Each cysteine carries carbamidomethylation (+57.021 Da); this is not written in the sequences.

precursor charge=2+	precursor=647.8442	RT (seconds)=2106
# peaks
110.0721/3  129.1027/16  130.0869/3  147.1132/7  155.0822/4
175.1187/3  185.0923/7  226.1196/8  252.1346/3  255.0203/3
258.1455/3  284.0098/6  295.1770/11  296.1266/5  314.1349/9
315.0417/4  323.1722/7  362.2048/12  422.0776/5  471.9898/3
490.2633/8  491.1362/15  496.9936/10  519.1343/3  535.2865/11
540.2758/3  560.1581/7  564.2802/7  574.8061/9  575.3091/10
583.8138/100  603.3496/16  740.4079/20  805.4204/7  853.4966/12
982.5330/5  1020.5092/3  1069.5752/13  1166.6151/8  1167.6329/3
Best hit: GAPSELHLQSQK
Confidence: 99%
Also possible: none found
PTMs: none | Elemental formula: C55H91N17O19 | Theoretical neutral mass: 1293.6677 Da | Mass error: +4.7 ppm | Matched intensity: 77% | Bond coverage: 10 of 11 | Source protein: Interleukin-27 receptor subunit alpha (IL27RA, Q6UWB1) | Location: 61-72 | Species: Homo sapiens | Measured neutral mass: 1293.674 Da | Residues the ladder does not order: G1-A2
Ion assignments: y1 = 147.1132, y3 = 362.2048, y4 = 490.2633, y5 = 603.3496, y6 = 740.4079, y7 = 853.4966, y8 = 982.5330, y9 = 1069.5752, y9++ = 535.2865, y10 = 1166.6151, y10++ = 583.8138, b3 = 226.1196, b8 = 805.4204, b10 = 1020.5092, y1-H2O = 129.1027, y1-NH3 = 130.0869, y2-NH3 = 258.1455, y10-H2O++ = 574.8061, int. PS = 185.0923, int. PSE-H2O = 296.1266, int. PSE = 314.1349, int. PSELH = 564.2802, imm. H = 110.0721, y10-H2O++ M+1 = 575.3091

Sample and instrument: Organism: Homo sapiens. Dissociation method: HCD.